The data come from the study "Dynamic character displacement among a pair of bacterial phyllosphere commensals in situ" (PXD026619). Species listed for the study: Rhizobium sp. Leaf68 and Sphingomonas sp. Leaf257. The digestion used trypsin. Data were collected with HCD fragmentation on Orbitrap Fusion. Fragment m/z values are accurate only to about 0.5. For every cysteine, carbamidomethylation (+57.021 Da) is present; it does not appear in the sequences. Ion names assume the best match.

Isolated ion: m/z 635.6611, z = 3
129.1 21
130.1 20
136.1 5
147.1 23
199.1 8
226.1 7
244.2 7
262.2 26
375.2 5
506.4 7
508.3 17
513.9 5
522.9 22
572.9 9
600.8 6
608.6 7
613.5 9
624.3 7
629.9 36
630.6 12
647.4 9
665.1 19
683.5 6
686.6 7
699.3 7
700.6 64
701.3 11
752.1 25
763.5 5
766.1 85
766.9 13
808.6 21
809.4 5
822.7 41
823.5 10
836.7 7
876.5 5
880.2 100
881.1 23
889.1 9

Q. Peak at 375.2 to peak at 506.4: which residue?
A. Observed 131.2, residue mass 131.0, matched to methionine (M).

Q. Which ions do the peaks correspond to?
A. 147.1 y1 +K, 262.2 y2 +D, 375.2 y3 +L, 506.4 y4 +M, 647.4 b5, 508.3 b8++ +PRD, 572.9 b9++ +E, 608.6 b10++ +A, 665.1 b11++ +L, 700.6 b12++ +A, 766.1 b13++ +M, 822.7 b14++ +L, 880.2 b15++ +D, 129.1 y1-H2O, 244.2 y2-H2O, 199.1 b2-NH3

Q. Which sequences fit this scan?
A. NTFQRPRDEALAMLDK
How sure: secure

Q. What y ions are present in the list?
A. y1, y2, y3 and y4.

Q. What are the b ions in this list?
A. b5, b8, b9, b10, b11, b12, b13, b14 and b15.